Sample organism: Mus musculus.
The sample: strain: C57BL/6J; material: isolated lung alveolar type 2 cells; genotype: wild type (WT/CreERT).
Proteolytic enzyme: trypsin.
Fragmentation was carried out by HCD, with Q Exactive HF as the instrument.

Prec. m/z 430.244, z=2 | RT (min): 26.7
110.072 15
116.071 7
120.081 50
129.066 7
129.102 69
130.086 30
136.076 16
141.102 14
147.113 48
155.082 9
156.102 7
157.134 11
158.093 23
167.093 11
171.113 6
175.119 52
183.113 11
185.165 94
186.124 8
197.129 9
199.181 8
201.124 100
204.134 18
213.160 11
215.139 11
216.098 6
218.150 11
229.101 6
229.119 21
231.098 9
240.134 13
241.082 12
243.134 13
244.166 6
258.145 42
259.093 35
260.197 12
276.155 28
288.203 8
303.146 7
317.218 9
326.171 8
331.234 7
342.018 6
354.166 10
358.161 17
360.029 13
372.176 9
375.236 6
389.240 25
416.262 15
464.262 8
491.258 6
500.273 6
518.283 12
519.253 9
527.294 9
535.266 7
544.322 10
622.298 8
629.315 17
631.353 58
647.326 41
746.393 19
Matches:
1) LVEEIEK [near certain]
Chemical formula: C38H66N8O14; Calculated monoisotopic mass: 858.4698 Da; Matched intensity: 39%; Source protein: Tektin-1 (Tekt1, Q9DAJ2); Protein's organism: Mus musculus
Fragment matches: y1-H2O = 129.102, y1-NH3 = 130.086, y1 = 147.113, a2 = 185.165, b2 = 213.160, y2-H2O = 258.145, y2 = 276.155, EEI-H2O internal = 354.166, VEE internal = 358.161, EEI internal = 372.176, y3 = 389.240, y4-H2O = 500.273, y4 = 518.283, y5-H2O = 629.315, y5 = 647.326, y6 = 746.393